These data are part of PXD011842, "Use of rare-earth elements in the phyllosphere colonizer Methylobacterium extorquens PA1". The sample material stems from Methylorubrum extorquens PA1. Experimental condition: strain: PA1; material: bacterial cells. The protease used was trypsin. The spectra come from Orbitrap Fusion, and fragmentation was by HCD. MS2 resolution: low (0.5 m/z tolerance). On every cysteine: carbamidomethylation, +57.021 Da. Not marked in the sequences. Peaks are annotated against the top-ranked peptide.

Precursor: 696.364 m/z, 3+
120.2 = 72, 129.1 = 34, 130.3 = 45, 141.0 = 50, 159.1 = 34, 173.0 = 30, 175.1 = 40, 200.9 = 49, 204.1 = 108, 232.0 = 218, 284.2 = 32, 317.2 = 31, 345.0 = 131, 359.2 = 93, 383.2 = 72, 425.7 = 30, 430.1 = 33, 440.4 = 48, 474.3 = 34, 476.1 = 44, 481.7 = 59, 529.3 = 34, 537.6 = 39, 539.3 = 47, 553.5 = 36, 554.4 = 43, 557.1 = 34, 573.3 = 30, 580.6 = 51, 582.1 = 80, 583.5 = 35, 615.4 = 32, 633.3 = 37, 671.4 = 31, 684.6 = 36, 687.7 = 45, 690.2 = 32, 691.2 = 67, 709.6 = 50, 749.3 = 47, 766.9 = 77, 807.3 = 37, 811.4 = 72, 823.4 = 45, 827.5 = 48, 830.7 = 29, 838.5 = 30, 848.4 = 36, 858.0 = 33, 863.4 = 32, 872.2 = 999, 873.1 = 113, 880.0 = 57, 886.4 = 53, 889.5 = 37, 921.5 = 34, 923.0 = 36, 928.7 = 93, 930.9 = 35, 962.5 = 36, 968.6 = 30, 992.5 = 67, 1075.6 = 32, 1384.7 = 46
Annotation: 872.2 (y15++) | 232.0 (b2) | 345.0 (b3) | 204.1 (a2) | 359.2 (y3) | 928.7 (y16++) | 766.9 (y13++) | 120.2 (imm. F) | 709.6 (y12++) | 539.3 (y9++) | 823.4 (y14++) | 175.1 (y1) | 807.3 (b14++) | 962.5 (y8) | 921.5 (b16++) | 474.3 (y4) | 317.2 (a3)
Possible sequences:
  CAIPLDQVLDRNAFDLAR (99%)
Elemental formula: C90H147N27O28S | Theoretical neutral mass: 2086.0630 Da | Share of listed intensity explained: 51% | Cleavages seen: 11 of 17 | Neutral mass: 2086.070 Da